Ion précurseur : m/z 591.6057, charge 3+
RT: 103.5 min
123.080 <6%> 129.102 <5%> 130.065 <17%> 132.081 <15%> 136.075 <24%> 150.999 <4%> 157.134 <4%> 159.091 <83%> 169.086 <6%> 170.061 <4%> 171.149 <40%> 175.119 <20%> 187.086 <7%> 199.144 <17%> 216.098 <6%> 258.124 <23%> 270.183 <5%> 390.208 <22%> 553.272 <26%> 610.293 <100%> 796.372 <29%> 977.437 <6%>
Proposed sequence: VVAWYDNEWGYSQR 0.99
Modified residues: none
Molecular formula: C82H109N21O24
Mass error: -0.1 ppm
Explained intensity: 85%
Cleavages seen: 7 of 13
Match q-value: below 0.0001
Organism: Chlamydomonas reinhardtii
Interpreted peaks:
175.119 y1
390.208 y3
553.272 y4
610.293 y5
796.372 y6
199.144 b2
270.183 b3
977.437 b8
171.149 a2
216.098 int SQ
258.124 int AW
136.075 Y immonium
159.091 W immonium

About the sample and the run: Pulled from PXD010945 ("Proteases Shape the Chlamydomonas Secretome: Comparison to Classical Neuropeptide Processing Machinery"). Species of origin: Chlamydomonas reinhardtii. Recorded for this sample: material: soluble secretome of mating gametes; extract: SDS-PAGE gel slice, tryptic digest. The digestion used trypsin. Tandem mass spectra were obtained on Orbitrap Fusion.